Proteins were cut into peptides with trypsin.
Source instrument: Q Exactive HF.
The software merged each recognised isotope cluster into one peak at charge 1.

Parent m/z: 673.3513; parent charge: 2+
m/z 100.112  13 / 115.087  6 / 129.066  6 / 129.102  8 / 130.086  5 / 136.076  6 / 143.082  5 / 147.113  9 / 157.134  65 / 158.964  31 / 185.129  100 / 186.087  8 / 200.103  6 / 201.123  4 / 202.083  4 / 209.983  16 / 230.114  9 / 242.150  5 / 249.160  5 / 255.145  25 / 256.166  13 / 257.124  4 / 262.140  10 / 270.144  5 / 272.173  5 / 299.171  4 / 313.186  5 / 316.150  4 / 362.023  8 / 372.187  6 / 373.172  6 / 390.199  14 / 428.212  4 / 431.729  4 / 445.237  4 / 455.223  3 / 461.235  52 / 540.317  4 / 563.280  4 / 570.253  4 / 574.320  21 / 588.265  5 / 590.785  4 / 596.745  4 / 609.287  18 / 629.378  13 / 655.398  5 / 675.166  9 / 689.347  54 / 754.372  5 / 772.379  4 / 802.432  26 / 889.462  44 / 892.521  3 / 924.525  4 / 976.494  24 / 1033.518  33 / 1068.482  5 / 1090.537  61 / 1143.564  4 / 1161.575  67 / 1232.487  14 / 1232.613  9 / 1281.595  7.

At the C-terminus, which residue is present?
Lysine, i.e. K.

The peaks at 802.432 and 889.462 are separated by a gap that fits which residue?
Subtraction gives 87.030, which matches the residue mass of serine (S) (87.032).

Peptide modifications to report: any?
No, none.

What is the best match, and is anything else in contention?
  LAAGGSSIDIAQDK | firm

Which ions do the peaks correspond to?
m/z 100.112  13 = ? / 115.087  6 = AA-CO internal / 129.066  6 = AG internal / 129.102  8 = y1-H2O / 130.086  5 = y1-NH3 / 136.076  6 = ? / 143.082  5 = AA internal / 147.113  9 = y1 / 157.134  65 = a2 / 158.964  31 = ? / 185.129  100 = b2 / 186.087  8 = AGG internal / 200.103  6 = AQ internal / 201.123  4 = SI internal / 202.083  4 = GGS internal / 209.983  16 = ? / 230.114  9 = ? / 242.150  5 = ? / 249.160  5 = ? / 255.145  25 = ? / 256.166  13 = b3 / 257.124  4 = AAGG internal / 262.140  10 = y2 / 270.144  5 = ? / 272.173  5 = ? / 299.171  4 = ? / 313.186  5 = b4 / 316.150  4 = SID internal / 362.023  8 = ? / 372.187  6 = y3-H2O / 373.172  6 = y3-NH3 / 390.199  14 = y3 / 428.212  4 = DIAQ internal / 431.729  4 = ? / 445.237  4 = y8++ / 455.223  3 = ? / 461.235  52 = y4 / 540.317  4 = ? / 563.280  4 = ? / 570.253  4 = ? / 574.320  21 = y5 / 588.265  5 = ? / 590.785  4 = ? / 596.745  4 = ? / 609.287  18 = ? / 629.378  13 = ? / 655.398  5 = ? / 675.166  9 = ? / 689.347  54 = y6 / 754.372  5 = b9-H2O / 772.379  4 = b9 / 802.432  26 = y7 / 889.462  44 = y8 / 892.521  3 = ? / 924.525  4 = ? / 976.494  24 = y9 / 1033.518  33 = y10 / 1068.482  5 = ? / 1090.537  61 = y11 / 1143.564  4 = y12-H2O / 1161.575  67 = y12 / 1232.487  14 = ? / 1232.613  9 = y13 / 1281.595  7 = ?.